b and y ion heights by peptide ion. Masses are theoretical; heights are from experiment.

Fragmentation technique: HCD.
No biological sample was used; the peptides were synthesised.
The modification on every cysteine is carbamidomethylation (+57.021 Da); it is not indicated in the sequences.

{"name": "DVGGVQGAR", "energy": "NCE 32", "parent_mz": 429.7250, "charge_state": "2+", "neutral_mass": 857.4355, "ms2": {"175.119": [100, "y1"], "215.103": [110, "b2"], "246.156": [10, "y2"], "272.124": [20, "b3"], "303.178": [100, "y3"], "329.146": [50, "b4"], "431.236": [190, "y4"], "530.305": [40, "y5"], "587.326": [120, "y6"], "644.347": [999, "y7"]}}

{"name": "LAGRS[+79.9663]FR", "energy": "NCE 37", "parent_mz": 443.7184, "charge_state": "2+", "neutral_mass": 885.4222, "ms2": {"175.119": [999, "y1"], "185.128": [500, "b2"], "242.150": [40, "b3"], "322.187": [929, "y2"], "351.658": [60, "y5 2+"], "387.176": [120, "y6 2+"], "398.251": [170, "b4"], "489.186": [30, "y3"], "565.249": [20, "b5"], "702.308": [50, "y5"], "773.345": [50, "y6"]}}

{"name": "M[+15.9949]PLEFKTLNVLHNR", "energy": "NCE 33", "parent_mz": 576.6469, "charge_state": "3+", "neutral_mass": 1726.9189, "ms2": {"175.119": [158, "y1"], "213.614": [116, "y3 2+"], "245.095": [189, "b2"], "270.156": [116, "y4 2+"], "289.162": [210, "y2"], "319.690": [63, "y5 2+"], "358.180": [168, "b3"], "376.712": [95, "y6 2+"], "426.221": [894, "y3"], "433.254": [84, "y7 2+"], "483.778": [189, "y8 2+"], "487.222": [74, "b4"], "488.762": [11, "b8 2+"], "539.305": [999, "y4"], "547.825": [231, "y9 2+"], "595.318": [21, "b10 2+"], "621.359": [368, "y10 2+"], "634.291": [53, "b5"], "638.373": [389, "y5"], "685.881": [305, "y11 2+"], "742.423": [305, "y12 2+"], "752.416": [568, "y6"], "762.385": [21, "b6"], "790.949": [305, "y13 2+"], "863.433": [21, "b7"], "865.500": [200, "y7"], "966.548": [294, "y8"], "976.517": [11, "b8"], "1094.643": [63, "y9"], "1189.629": [11, "b10"], "1241.711": [32, "y10"]}}

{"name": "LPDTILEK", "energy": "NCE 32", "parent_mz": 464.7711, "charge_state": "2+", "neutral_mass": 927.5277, "ms2": {"147.113": [110, "y1"], "211.144": [40, "b2"], "276.155": [90, "y2"], "326.171": [20, "b3"], "389.239": [170, "y3"], "408.229": [999, "y7 2+"], "427.219": [150, "b4"], "502.324": [50, "y4"], "540.303": [80, "b5"], "603.371": [200, "y5"], "718.398": [460, "y6"], "815.451": [490, "y7"]}}

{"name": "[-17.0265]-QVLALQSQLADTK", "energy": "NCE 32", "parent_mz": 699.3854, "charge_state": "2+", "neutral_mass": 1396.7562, "ms2": {"147.113": [120, "y1"], "211.108": [20, "b2"], "248.160": [210, "y2"], "324.192": [999, "b3"], "363.187": [170, "y3"], "395.229": [749, "b4"], "434.225": [200, "y4"], "445.733": [10, "y8 2+"], "502.275": [50, "y9 2+"], "508.313": [110, "b5"], "547.309": [160, "y5"], "675.367": [70, "y6"], "762.399": [500, "y7"], "890.458": [340, "y8"], "964.546": [20, "b9"], "1003.542": [270, "y9"], "1074.579": [100, "y10"]}}

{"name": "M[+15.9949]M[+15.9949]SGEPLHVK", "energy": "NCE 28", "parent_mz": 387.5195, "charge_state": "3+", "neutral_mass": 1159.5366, "ms2": {"147.113": [170, "y1"], "192.124": [150, "y3 2+"], "246.181": [220, "y2"], "295.078": [280, "b2"], "297.192": [999, "y5 2+"], "382.110": [70, "b3"], "383.240": [609, "y3"], "390.224": [110, "y7 2+"], "433.740": [160, "y8 2+"], "439.132": [310, "b4"], "458.189": [30, "b8 2+"], "496.324": [310, "y4"], "507.258": [20, "y9 2+"], "568.174": [330, "b5"], "593.377": [919, "y5"], "665.227": [20, "b6"], "722.420": [20, "y6"], "778.311": [30, "b7"], "779.441": [40, "y7"], "866.473": [20, "y8"]}}

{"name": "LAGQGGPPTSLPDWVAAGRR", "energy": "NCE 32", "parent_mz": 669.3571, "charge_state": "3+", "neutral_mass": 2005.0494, "ms2": {"175.119": [60, "y1"], "185.128": [200, "b2"], "242.150": [50, "b3"], "370.208": [40, "b4"], "408.235": [90, "y7 2+"], "427.230": [10, "b5"], "484.251": [10, "b6"], "514.275": [80, "y9 2+"], "530.316": [20, "y5"], "570.817": [30, "y10 2+"], "614.333": [90, "y11 2+"], "664.857": [60, "y12 2+"], "713.383": [350, "y13 2+"], "761.910": [609, "y14 2+"], "790.421": [370, "y15 2+"], "815.464": [150, "y7"], "818.931": [999, "y16 2+"], "882.961": [50, "y17 2+"], "911.471": [310, "y18 2+"], "946.990": [100, "y19 2+"], "1027.543": [40, "y9"]}}

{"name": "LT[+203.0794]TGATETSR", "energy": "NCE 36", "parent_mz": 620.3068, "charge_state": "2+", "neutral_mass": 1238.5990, "ms2": {"175.119": [250, "y1"], "262.151": [80, "y2"], "363.199": [380, "y3"], "411.701": [20, "y8 2+"], "492.241": [200, "y4"], "593.289": [380, "y5"], "664.326": [220, "y6"], "721.348": [649, "y7"], "822.395": [999, "y8"]}}